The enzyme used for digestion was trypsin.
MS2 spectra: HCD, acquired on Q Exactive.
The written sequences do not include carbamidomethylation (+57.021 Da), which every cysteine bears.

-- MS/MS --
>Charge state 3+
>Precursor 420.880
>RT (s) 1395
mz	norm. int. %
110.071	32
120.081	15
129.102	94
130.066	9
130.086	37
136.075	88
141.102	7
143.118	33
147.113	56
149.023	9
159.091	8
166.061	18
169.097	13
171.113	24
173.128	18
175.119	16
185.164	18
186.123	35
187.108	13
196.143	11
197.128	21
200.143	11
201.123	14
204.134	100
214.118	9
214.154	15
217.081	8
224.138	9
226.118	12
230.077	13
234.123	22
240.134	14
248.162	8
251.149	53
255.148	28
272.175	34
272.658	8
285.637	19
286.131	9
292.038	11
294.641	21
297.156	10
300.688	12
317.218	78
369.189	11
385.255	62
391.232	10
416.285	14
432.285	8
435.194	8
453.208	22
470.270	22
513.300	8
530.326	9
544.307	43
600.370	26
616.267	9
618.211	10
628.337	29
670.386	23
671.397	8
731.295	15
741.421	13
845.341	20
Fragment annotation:
- 110.07: imm(H)
- 129.10: y(1)-H2O
- 130.09: y(1)-NH3
- 136.08: imm(Y)
- 143.12: internal LG-CO
- 147.11: y(1)
- 171.11: internal LG
- 186.12: y(2)-H2O
- 187.11: y(2)-NH3
- 204.13: y(2)
- 214.12: internal NV
- 230.08: internal DN
- 251.15: b(2)
- 317.22: y(3)
- 416.29: y(4)
- 435.19: b(4)-H2O
- 453.21: b(4)
- 513.30: y(5)-NH3
- 530.33: y(5)
- 616.27: b(5)
- 731.30: b(6)
- 845.34: b(7)
Matches:
1. IHN[Deamidated]SYDNVLGK (prob. 95%)
Modified residues: deamidation on N3 | Molecular formula: C55H85N15O19 | Theoretical neutral mass: 1259.6146 Da | Intensity explained: 53% | Backbone bonds with an ion: 8 of 10 | Order taken from the database: I1-H2, N3-S4